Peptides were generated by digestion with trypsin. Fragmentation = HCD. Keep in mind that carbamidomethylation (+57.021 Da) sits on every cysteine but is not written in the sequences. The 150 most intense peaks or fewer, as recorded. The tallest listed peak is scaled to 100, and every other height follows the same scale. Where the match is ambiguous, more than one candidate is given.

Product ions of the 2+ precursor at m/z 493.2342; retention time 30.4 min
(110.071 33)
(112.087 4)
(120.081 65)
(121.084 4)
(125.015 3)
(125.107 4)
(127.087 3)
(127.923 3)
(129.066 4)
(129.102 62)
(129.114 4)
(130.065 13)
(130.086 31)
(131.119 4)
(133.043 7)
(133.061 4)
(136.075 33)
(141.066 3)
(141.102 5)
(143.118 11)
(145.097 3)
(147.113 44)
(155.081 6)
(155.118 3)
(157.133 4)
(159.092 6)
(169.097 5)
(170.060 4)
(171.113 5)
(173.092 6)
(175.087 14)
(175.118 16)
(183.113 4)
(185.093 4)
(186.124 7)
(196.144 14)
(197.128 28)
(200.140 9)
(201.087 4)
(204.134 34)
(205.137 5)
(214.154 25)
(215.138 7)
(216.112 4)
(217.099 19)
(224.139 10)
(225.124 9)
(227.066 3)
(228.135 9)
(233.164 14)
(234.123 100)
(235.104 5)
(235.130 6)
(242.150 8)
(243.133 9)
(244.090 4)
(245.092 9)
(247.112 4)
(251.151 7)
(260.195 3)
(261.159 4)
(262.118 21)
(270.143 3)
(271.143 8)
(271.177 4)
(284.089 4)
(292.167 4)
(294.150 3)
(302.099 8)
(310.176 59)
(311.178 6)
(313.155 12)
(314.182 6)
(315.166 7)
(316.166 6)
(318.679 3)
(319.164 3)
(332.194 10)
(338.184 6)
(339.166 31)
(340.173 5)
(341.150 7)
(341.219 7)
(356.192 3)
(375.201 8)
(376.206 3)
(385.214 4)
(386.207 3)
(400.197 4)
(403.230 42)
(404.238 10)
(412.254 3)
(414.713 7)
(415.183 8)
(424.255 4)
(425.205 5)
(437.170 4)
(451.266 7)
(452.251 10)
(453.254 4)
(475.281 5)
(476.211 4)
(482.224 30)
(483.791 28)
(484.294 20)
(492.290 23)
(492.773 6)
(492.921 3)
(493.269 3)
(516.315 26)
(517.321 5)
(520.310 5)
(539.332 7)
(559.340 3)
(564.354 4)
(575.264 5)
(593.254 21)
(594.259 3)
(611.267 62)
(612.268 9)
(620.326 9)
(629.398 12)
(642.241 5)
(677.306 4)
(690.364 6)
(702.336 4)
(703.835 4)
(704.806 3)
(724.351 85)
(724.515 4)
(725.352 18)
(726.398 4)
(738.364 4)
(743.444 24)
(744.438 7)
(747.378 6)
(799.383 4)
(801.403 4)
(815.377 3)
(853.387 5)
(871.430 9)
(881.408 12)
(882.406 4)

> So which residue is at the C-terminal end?
Lysine (K)

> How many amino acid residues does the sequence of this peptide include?
8 residues.

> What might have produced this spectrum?
1. NFIEGDYK [very strong, 99%]

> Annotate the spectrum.
147.113 y1, 310.176 y2, 425.205 y3, 482.224 y4, 611.267 y5, 724.351 y6, 262.118 b2, 375.201 b3, 129.102 y1-H2O, 130.086 y1-NH3, 292.167 y2-H2O, 593.254 y5-H2O, 245.092 b2-NH3, 234.123 a2, 215.138 int(IE-CO), 225.124 int(IE-H2O), 233.164 int(FI-CO), 243.133 int(IE), 261.159 int(FI), 284.089 int(EGD-H2O), 302.099 int(EGD), 415.183 int(IEGD), 120.081 F immonium, 136.075 Y immonium, 121.084 F immonium M+1, 311.178 y2 M+1, 376.206 b3 M+1, 594.259 y5-H2O M+1, 612.268 y5 M+1, 725.352 y6 M+1

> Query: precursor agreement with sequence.
The calculated value is m/z 493.2349, and the resulting error is -1.4 ppm.

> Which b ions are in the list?
b2 and b3.

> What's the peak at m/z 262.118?
The annotation at m/z 262.118 is b2, which stands for the first 2 residues (NF), charge 1+.